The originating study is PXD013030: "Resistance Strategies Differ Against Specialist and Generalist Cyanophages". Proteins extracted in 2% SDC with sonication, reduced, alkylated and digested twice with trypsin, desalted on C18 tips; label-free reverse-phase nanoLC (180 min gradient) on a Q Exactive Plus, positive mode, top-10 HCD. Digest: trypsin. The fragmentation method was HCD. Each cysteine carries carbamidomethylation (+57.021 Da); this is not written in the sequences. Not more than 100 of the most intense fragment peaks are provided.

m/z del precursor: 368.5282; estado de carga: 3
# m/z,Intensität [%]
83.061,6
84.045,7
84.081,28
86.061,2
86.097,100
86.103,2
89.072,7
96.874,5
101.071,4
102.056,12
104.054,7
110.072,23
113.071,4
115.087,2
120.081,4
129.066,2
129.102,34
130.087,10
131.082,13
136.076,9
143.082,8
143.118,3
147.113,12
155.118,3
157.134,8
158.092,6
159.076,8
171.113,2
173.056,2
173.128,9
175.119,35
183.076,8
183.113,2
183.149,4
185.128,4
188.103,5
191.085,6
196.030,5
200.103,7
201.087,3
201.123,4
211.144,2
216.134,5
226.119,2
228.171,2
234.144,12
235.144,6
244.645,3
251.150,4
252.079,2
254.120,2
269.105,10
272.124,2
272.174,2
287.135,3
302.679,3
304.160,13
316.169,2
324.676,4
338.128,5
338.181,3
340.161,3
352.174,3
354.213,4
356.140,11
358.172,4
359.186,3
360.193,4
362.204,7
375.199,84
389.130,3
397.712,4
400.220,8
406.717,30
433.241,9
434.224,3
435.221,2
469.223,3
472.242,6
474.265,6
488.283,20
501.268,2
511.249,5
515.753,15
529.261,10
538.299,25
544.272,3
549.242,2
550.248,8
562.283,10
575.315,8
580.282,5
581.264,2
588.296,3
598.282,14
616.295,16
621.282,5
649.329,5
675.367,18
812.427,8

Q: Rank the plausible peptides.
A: {"KVGDESLAER": 0.99}

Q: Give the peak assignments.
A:
mz,ion
86.097,immonium L/I
375.199,y3
175.119,y1
84.081,immonium K-NH3
488.283,y4
616.295,b6
598.282,b6-H2O
304.160,y2
102.056,immonium E
529.261,b5
400.220,b4
575.315,y5
84.045,immonium E-H2O
158.092,y1-NH3
511.249,b5-H2O
188.103,y3 2+
358.172,y3-NH3
588.296,a6
244.645,y4 2+
287.135,y2-NH3
389.130,int GDES
228.171,b2
211.144,b2-NH3
272.124,int VGD
501.268,a5
Probably mixed in: ASMHLEAGASK, charge 3, m/z 367.85; its peaks: y1 147.113, b2 159.076, y2 234.144, y4 362.204, y5 433.241, y6 562.283, y7 675.367, y8 812.427